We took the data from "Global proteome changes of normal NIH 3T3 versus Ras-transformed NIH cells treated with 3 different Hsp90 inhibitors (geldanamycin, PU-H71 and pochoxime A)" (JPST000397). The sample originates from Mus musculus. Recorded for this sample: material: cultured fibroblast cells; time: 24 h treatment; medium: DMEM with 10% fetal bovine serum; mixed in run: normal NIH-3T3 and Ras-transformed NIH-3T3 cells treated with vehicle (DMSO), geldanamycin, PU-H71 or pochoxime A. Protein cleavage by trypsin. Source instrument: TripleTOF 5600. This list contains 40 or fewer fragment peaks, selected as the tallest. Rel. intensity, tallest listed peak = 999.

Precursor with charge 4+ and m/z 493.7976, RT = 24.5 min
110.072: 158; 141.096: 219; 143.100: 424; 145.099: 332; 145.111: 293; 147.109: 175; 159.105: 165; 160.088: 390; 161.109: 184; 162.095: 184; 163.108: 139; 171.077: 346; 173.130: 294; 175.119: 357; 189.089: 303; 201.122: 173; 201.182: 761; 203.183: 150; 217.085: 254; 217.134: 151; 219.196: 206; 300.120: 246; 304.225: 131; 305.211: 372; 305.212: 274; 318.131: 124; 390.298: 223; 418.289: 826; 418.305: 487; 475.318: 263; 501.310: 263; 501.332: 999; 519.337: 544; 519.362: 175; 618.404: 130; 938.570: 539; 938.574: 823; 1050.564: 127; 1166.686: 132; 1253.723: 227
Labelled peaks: 175.119 y1, 938.574 y5, 1166.686 y7, 1253.723 y8, 418.289 b1, 519.337 b2, 618.404 b3, 501.332 b2-H2O, 390.298 a1, 300.120 TSE-H2O internal, 318.131 TSE internal, 305.212 cleaved tag
Interpretation: (itraq8)-ITVTSEVPFSK(itraq8)R
Reliability: very high
Next best: none
PTMs: an iTRAQ 8-plex tag on the N-terminus and an iTRAQ 8-plex tag on K11 | Calculated mass: 1971.1614 Da | Precursor error: -0.1 ppm | Explained intensity: 39% | Observed mass: 1971.161 Da | Stretches of unproven order: E6-V7, P8-K11